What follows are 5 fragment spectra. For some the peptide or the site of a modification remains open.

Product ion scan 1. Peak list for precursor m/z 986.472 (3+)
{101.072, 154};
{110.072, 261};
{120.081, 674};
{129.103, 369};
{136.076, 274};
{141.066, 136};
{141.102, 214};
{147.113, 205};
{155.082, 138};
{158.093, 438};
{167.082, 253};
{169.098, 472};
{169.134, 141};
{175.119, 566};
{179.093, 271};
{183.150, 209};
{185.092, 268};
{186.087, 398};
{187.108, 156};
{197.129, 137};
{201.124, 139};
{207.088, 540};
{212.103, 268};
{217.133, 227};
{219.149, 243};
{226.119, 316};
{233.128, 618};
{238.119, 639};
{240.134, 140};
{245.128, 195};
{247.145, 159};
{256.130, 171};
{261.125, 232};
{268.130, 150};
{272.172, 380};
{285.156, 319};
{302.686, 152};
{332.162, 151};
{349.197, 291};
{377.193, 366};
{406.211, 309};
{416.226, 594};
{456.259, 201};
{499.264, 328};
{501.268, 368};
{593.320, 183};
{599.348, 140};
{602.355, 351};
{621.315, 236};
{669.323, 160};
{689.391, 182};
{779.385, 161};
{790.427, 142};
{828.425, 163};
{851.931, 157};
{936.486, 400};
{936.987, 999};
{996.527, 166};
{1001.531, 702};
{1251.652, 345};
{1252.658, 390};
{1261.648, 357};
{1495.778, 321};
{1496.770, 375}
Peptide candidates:
1) FVSPFSTTGTPAPAS(ph)PAPYPNTSPSSLAK	unlikely
2) FVS(ph)PFSTTGTPAPASPAPYPNTSPSSLAK	unlikely
3) FVSPFSTTGT(ph)PAPASPAPYPNTSPSSLAK	unlikely
4) FVSPFS(ph)TTGTPAPASPAPYPNTSPSSLAK	unlikely
Positional isomers that this scan does not fully resolve.
Assigned peaks (best match):
{101.072, 154} n/a;
{110.072, 261} n/a;
{120.081, 674} Imm-F;
{129.103, 369} y_1-18;
{136.076, 274} Imm-Y;
{141.066, 136} n/a;
{141.102, 214} n/a;
{147.113, 205} y_1;
{155.082, 138} n/a;
{158.093, 438} n/a;
{167.082, 253} n/a;
{169.098, 472} n/a;
{169.134, 141} n/a;
{175.119, 566} n/a;
{179.093, 271} n/a;
{183.150, 209} n/a;
{185.092, 268} n/a;
{186.087, 398} n/a;
{187.108, 156} n/a;
{197.129, 137} n/a;
{201.124, 139} y_2-17;
{207.088, 540} n/a;
{212.103, 268} n/a;
{217.133, 227} n/a;
{219.149, 243} a_2;
{226.119, 316} n/a;
{233.128, 618} n/a;
{238.119, 639} n/a;
{240.134, 140} n/a;
{245.128, 195} n/a;
{247.145, 159} b_2;
{256.130, 171} n/a;
{261.125, 232} n/a;
{268.130, 150} n/a;
{272.172, 380} n/a;
{285.156, 319} n/a;
{302.686, 152} n/a;
{332.162, 151} n/a;
{349.197, 291} n/a;
{377.193, 366} n/a;
{406.211, 309} n/a;
{416.226, 594} n/a;
{456.259, 201} n/a;
{499.264, 328} n/a;
{501.268, 368} y_10^2+;
{593.320, 183} n/a;
{599.348, 140} n/a;
{602.355, 351} y_6;
{621.315, 236} n/a;
{669.323, 160} n/a;
{689.391, 182} y_7;
{779.385, 161} n/a;
{790.427, 142} y_8;
{828.425, 163} n/a;
{851.931, 157} n/a;
{936.486, 400} n/a;
{936.987, 999} n/a;
{996.527, 166} n/a;
{1001.531, 702} y_10;
{1251.652, 345} n/a;
{1252.658, 390} n/a;
{1261.648, 357} y_12;
{1495.778, 321} n/a;
{1496.770, 375} n/a

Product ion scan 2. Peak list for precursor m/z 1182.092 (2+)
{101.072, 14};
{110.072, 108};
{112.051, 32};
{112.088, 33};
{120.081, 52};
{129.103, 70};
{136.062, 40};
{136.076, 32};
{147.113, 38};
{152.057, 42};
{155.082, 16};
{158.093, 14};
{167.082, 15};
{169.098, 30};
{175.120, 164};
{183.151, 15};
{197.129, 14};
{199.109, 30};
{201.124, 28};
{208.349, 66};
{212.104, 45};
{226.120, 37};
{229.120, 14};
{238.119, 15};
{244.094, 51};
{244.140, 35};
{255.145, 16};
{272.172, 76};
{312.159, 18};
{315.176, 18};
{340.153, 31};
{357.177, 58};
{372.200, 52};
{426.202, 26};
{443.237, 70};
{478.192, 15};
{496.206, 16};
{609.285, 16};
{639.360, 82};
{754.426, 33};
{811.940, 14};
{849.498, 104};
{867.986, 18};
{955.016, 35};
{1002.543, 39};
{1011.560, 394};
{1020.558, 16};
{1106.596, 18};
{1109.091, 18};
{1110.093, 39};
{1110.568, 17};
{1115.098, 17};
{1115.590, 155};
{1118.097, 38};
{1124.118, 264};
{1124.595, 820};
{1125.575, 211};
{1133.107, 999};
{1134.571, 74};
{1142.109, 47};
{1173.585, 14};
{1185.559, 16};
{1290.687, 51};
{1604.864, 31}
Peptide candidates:
1) QDLSSINSISSQRPLPVAGAS(ph)R	confident
Calculated monoisotopic mass: 2362.1642 Da
Assigned peaks:
{101.072, 14} a_1;
{110.072, 108} n/a;
{112.051, 32} n/a;
{112.088, 33} Imm-R-17;
{120.081, 52} n/a;
{129.103, 70} n/a;
{136.062, 40} n/a;
{136.076, 32} n/a;
{147.113, 38} n/a;
{152.057, 42} n/a;
{155.082, 16} n/a;
{158.093, 14} y_1-17;
{167.082, 15} n/a;
{169.098, 30} n/a;
{175.120, 164} y_1;
{183.151, 15} n/a;
{197.129, 14} PV internal;
{199.109, 30} n/a;
{201.124, 28} LS internal;
{208.349, 66} n/a;
{212.104, 45} n/a;
{226.120, 37} n/a;
{229.120, 14} DL internal;
{238.119, 15} n/a;
{244.094, 51} b_2;
{244.140, 35} y_2-98;
{255.145, 16} n/a;
{272.172, 76} n/a;
{312.159, 18} n/a;
{315.176, 18} y_3-98;
{340.153, 31} b_3-17;
{357.177, 58} b_3;
{372.200, 52} y_4-98;
{426.202, 26} b_4-18;
{443.237, 70} y_5-98;
{478.192, 15} n/a;
{496.206, 16} n/a;
{609.285, 16} n/a;
{639.360, 82} y_7-98;
{754.426, 33} y_15-98^2+;
{811.940, 14} n/a;
{849.498, 104} y_9-98;
{867.986, 18} y_17-98^2+;
{955.016, 35} y_19-98^2+;
{1002.543, 39} b_20-18^2+;
{1011.560, 394} y_20-98^2+;
{1020.558, 16} n/a;
{1106.596, 18} n/a;
{1109.091, 18} n/a;
{1110.093, 39} n/a;
{1110.568, 17} n/a;
{1115.098, 17} n/a;
{1115.590, 155} n/a;
{1118.097, 38} n/a;
{1124.118, 264} n/a;
{1124.595, 820} n/a;
{1125.575, 211} n/a;
{1133.107, 999} parent-98^2+;
{1134.571, 74} n/a;
{1142.109, 47} n/a;
{1173.585, 14} parent-17^2+;
{1185.559, 16} n/a;
{1290.687, 51} n/a;
{1604.864, 31} n/a

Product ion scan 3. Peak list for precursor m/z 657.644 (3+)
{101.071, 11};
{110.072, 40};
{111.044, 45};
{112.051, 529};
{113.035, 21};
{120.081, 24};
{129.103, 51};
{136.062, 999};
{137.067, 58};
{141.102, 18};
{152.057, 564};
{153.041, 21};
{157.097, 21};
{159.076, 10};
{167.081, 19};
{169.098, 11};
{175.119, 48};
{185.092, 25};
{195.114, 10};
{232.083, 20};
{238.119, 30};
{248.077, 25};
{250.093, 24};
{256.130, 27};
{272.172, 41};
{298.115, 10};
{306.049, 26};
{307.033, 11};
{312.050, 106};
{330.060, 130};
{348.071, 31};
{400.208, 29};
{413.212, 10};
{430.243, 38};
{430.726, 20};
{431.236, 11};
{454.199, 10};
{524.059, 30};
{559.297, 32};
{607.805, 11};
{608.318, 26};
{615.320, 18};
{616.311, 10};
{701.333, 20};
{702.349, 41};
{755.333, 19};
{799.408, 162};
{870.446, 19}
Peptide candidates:
1) KLSSS(ph)TATSSAAPSANPSAR	unlikely
2) KLS(ph)SSTATSSAAPSANPSAR	unlikely
3) KLSS(ph)STATSSAAPSANPSAR	unlikely
4) KLSSST(ph)ATSSAAPSANPSAR	unlikely
Positional isomers that this scan does not fully resolve.
Assigned peaks (best match):
{101.071, 11} n/a;
{110.072, 40} n/a;
{111.044, 45} n/a;
{112.051, 529} n/a;
{113.035, 21} n/a;
{120.081, 24} n/a;
{129.103, 51} n/a;
{136.062, 999} n/a;
{137.067, 58} n/a;
{141.102, 18} n/a;
{152.057, 564} n/a;
{153.041, 21} n/a;
{157.097, 21} n/a;
{159.076, 10} n/a;
{167.081, 19} n/a;
{169.098, 11} n/a;
{175.119, 48} y_1;
{185.092, 25} n/a;
{195.114, 10} n/a;
{232.083, 20} n/a;
{238.119, 30} n/a;
{248.077, 25} n/a;
{250.093, 24} n/a;
{256.130, 27} n/a;
{272.172, 41} n/a;
{298.115, 10} n/a;
{306.049, 26} n/a;
{307.033, 11} n/a;
{312.050, 106} n/a;
{330.060, 130} n/a;
{348.071, 31} n/a;
{400.208, 29} y_8^2+;
{413.212, 10} y_4-17;
{430.243, 38} y_4;
{430.726, 20} n/a;
{431.236, 11} n/a;
{454.199, 10} n/a;
{524.059, 30} n/a;
{559.297, 32} n/a;
{607.805, 11} n/a;
{608.318, 26} n/a;
{615.320, 18} y_6;
{616.311, 10} n/a;
{701.333, 20} n/a;
{702.349, 41} y_7;
{755.333, 19} b_7;
{799.408, 162} y_8;
{870.446, 19} y_9

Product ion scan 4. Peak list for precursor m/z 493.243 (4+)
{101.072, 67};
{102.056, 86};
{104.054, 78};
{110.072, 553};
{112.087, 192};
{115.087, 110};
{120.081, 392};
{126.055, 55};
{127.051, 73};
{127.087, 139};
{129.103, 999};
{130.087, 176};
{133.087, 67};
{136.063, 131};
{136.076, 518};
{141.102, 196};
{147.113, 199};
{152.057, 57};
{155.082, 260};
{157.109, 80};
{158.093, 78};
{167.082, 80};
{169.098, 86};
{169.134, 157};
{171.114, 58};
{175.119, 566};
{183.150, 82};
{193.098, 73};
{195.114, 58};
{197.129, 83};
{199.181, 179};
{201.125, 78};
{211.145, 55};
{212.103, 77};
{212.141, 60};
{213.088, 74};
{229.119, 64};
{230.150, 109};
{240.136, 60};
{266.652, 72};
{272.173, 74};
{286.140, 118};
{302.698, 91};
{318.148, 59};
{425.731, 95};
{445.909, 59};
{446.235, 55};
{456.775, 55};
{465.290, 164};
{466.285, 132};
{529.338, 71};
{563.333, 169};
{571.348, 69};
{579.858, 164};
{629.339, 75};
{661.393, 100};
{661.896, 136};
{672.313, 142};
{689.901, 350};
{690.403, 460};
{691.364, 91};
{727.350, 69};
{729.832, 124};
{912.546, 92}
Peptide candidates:
1) GDIIIDGGNSHFPDSNRR	probable
Calculated monoisotopic mass: 1968.9402 Da
Assigned peaks:
{101.072, 67} n/a;
{102.056, 86} n/a;
{104.054, 78} n/a;
{110.072, 553} Imm-H;
{112.087, 192} Imm-R-17;
{115.087, 110} n/a;
{120.081, 392} Imm-F;
{126.055, 55} n/a;
{127.051, 73} n/a;
{127.087, 139} n/a;
{129.103, 999} n/a;
{130.087, 176} n/a;
{133.087, 67} n/a;
{136.063, 131} n/a;
{136.076, 518} n/a;
{141.102, 196} n/a;
{147.113, 199} n/a;
{152.057, 57} n/a;
{155.082, 260} n/a;
{157.109, 80} y_1-18;
{158.093, 78} y_1-17;
{167.082, 80} n/a;
{169.098, 86} n/a;
{169.134, 157} n/a;
{171.114, 58} n/a;
{175.119, 566} y_1;
{183.150, 82} n/a;
{193.098, 73} n/a;
{195.114, 58} n/a;
{197.129, 83} n/a;
{199.181, 179} n/a;
{201.125, 78} n/a;
{211.145, 55} n/a;
{212.103, 77} n/a;
{212.141, 60} n/a;
{213.088, 74} n/a;
{229.119, 64} n/a;
{230.150, 109} n/a;
{240.136, 60} n/a;
{266.652, 72} y_4^2+;
{272.173, 74} n/a;
{286.140, 118} b_3;
{302.698, 91} n/a;
{318.148, 59} n/a;
{425.731, 95} n/a;
{445.909, 59} n/a;
{446.235, 55} n/a;
{456.775, 55} n/a;
{465.290, 164} n/a;
{466.285, 132} n/a;
{529.338, 71} n/a;
{563.333, 169} n/a;
{571.348, 69} n/a;
{579.858, 164} n/a;
{629.339, 75} n/a;
{661.393, 100} n/a;
{661.896, 136} n/a;
{672.313, 142} y_12^2+;
{689.901, 350} n/a;
{690.403, 460} n/a;
{691.364, 91} n/a;
{727.350, 69} y_6-17;
{729.832, 124} y_13^2+;
{912.546, 92} n/a

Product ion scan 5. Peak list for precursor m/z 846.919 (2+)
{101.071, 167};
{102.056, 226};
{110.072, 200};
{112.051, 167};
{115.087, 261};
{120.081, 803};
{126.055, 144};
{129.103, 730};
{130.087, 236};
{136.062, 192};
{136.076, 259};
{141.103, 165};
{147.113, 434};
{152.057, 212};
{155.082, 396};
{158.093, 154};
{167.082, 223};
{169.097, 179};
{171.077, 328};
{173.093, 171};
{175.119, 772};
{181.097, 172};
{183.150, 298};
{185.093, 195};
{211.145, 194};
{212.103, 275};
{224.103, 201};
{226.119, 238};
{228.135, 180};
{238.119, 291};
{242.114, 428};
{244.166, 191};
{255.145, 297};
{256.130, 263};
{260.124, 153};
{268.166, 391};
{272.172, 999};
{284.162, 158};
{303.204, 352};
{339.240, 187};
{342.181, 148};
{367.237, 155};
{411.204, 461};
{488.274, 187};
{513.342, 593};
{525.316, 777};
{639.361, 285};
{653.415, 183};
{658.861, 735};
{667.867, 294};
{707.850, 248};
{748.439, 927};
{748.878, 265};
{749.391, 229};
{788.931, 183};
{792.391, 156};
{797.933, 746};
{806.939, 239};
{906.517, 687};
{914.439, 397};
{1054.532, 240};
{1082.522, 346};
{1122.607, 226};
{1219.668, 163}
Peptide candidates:
1) RGEAS(ph)SISGSPAPLGVK	unlikely
2) RGEASS(ph)ISGSPAPLGVK	unlikely
3) RGEASSIS(ph)GSPAPLGVK	unlikely
4) RGEASSISGS(ph)PAPLGVK	unlikely
Positional isomers that this scan does not fully resolve.
Assigned peaks (best match):
{101.071, 167} n/a;
{102.056, 226} Imm-E;
{110.072, 200} n/a;
{112.051, 167} n/a;
{115.087, 261} n/a;
{120.081, 803} n/a;
{126.055, 144} n/a;
{129.103, 730} y_1-18;
{130.087, 236} y_1-17;
{136.062, 192} n/a;
{136.076, 259} n/a;
{141.103, 165} n/a;
{147.113, 434} y_1;
{152.057, 212} n/a;
{155.082, 396} n/a;
{158.093, 154} n/a;
{167.082, 223} n/a;
{169.097, 179} n/a;
{171.077, 328} n/a;
{173.093, 171} n/a;
{175.119, 772} n/a;
{181.097, 172} n/a;
{183.150, 298} n/a;
{185.093, 195} n/a;
{211.145, 194} n/a;
{212.103, 275} n/a;
{224.103, 201} n/a;
{226.119, 238} n/a;
{228.135, 180} n/a;
{238.119, 291} n/a;
{242.114, 428} n/a;
{244.166, 191} n/a;
{255.145, 297} n/a;
{256.130, 263} n/a;
{260.124, 153} n/a;
{268.166, 391} n/a;
{272.172, 999} n/a;
{284.162, 158} n/a;
{303.204, 352} y_3;
{339.240, 187} n/a;
{342.181, 148} n/a;
{367.237, 155} n/a;
{411.204, 461} n/a;
{488.274, 187} n/a;
{513.342, 593} y_5;
{525.316, 777} n/a;
{639.361, 285} n/a;
{653.415, 183} n/a;
{658.861, 735} n/a;
{667.867, 294} n/a;
{707.850, 248} n/a;
{748.439, 927} n/a;
{748.878, 265} n/a;
{749.391, 229} n/a;
{788.931, 183} n/a;
{792.391, 156} n/a;
{797.933, 746} parent-98^2+;
{806.939, 239} n/a;
{906.517, 687} n/a;
{914.439, 397} b_10-98;
{1054.532, 240} n/a;
{1082.522, 346} b_12-98;
{1122.607, 226} n/a;
{1219.668, 163} n/a

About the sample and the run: The sample analysed here came from Neurospora crassa. Peptides were produced with trypsin as the protease. Measured on Q Exactive.